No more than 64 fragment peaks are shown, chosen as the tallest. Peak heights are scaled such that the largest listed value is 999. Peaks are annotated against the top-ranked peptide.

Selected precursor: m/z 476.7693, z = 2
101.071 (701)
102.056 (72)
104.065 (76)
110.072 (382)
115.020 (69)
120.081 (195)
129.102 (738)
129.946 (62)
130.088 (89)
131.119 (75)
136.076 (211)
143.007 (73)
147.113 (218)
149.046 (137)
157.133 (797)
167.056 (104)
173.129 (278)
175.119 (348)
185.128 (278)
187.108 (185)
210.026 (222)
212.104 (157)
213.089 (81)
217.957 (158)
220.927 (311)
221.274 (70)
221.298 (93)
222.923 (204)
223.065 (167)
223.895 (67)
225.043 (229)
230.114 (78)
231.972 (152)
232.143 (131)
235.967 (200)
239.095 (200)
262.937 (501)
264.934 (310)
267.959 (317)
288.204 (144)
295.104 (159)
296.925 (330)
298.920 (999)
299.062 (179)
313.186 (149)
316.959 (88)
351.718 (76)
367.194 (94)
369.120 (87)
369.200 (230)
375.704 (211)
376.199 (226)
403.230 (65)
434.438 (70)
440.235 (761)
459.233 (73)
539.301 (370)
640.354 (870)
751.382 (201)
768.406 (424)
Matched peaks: 175.12 is y1 +R; 232.14 is y2 +G; 369.20 is y3 +H; 440.24 is y4 +A; 539.30 is y5 +V; 640.35 is y6 +T; 768.41 is y7 +Q; 185.13 is b2 +AL; 313.19 is b3 +Q; 751.38 is y7-NH3; 375.70 is y7-H2O 2+; 376.20 is y7-NH3 2+; 157.13 is a2; 101.07 is imm Q; 110.07 is imm H
Candidate: ALQTVAHGR - near certain
Calculated monoisotopic mass: 951.5250 Da
Precursor mass error: -1.0 ppm
Intensity explained: 42%
Observed mass: 951.524 Da
Stretches of unproven order: A1-L2

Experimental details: Proteins were subjected to digestion with trypsin. Acquisition was done on Orbitrap Fusion. Note that fragments of known charge are reported as if singly charged.